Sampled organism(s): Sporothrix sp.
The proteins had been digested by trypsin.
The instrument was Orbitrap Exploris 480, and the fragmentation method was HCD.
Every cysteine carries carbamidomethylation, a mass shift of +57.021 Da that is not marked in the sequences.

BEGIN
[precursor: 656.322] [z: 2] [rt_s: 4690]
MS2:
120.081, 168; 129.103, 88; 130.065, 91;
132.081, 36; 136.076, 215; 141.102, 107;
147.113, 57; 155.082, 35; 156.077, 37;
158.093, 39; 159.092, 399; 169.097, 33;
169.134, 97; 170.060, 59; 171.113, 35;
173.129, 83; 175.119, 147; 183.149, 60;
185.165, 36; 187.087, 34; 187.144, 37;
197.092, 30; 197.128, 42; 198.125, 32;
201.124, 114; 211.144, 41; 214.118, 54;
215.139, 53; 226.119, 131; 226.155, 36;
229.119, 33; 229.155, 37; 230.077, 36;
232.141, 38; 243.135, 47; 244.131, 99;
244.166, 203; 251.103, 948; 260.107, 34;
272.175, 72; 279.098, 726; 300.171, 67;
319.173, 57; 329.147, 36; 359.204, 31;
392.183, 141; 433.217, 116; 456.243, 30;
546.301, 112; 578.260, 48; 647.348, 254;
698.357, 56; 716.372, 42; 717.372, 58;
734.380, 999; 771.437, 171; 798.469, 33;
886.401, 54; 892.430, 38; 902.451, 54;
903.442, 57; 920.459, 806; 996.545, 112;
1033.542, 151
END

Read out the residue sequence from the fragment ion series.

From precursor m/z 656.322 and charge 2+, the neutral mass comes to 1310.629 Da.

y series from the C-terminal end, starting value H2O + H+ (19.018):
y1 175.119: +156.101 = R
y2 232.141: +57.022 = G
y3 319.173: +87.032 = S
y4 433.217: +114.044 = N
y5 546.301: +113.084 = L/I
y6 647.348: +101.047 = T
y7 734.380: +87.032 = S
y8 920.459: +186.079 = W
y9 1033.542: +113.083 = L/I
Mass difference, last y ion to MH+: 278.09 = a gap (could be D + Y, or F + M, or M + M(+15.99), in either order)

Reading from the N-terminal end, the b series starts at a proton (1.007):
b2 279.098: +278.091 = a gap (could be D + Y, or F + M, or M + M(+15.99), in either order)
b3 392.183: +113.085 = L/I
b4 578.260: +186.077 = W

Result: <278.091>LWSTLNSGR, incomplete where a mass is shown. I and L are not distinguished.

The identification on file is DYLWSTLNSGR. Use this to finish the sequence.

278.091: DY, 278.090 by calculation
Its calculated mass is 1310.626 Da, and the precursor gives 1310.629.

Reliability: high
Peak labels:
136.076: imm. Y
158.093: y1-17
159.092: imm. W
175.119: y1
187.144: internal TL-28
197.128: internal TL-18
215.139: internal TL
232.141: y2
251.103: a2
272.175: internal LW-28
279.098: b2
300.171: internal LW
319.173: y3
392.183: b3
433.217: y4
546.301: y5
578.260: b4
647.348: y6
716.372: y7-18
734.380: y7
902.451: y8-18
920.459: y8
1033.542: y9